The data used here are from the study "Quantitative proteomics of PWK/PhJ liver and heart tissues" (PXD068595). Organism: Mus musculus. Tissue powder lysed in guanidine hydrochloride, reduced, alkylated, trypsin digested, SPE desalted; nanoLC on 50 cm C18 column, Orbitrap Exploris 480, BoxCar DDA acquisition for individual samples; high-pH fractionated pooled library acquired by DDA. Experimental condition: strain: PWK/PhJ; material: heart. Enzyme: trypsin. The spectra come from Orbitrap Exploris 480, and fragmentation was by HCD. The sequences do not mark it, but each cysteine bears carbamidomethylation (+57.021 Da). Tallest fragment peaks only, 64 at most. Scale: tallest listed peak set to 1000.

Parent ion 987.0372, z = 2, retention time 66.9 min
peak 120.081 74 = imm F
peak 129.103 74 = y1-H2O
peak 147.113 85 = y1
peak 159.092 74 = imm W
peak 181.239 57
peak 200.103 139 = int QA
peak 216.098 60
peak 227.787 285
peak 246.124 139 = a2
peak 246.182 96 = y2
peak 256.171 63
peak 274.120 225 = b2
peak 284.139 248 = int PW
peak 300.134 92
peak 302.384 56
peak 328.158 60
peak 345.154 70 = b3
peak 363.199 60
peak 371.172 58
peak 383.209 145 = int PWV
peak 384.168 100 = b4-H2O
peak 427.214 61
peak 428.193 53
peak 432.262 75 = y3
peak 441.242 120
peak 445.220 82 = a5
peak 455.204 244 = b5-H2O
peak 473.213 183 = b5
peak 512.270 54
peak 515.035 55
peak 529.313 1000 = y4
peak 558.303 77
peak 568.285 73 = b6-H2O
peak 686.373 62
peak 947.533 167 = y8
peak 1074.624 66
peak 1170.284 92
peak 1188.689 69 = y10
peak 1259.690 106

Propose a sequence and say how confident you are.
SWAGAIQAQIGTFIPWVK (prob. 99%)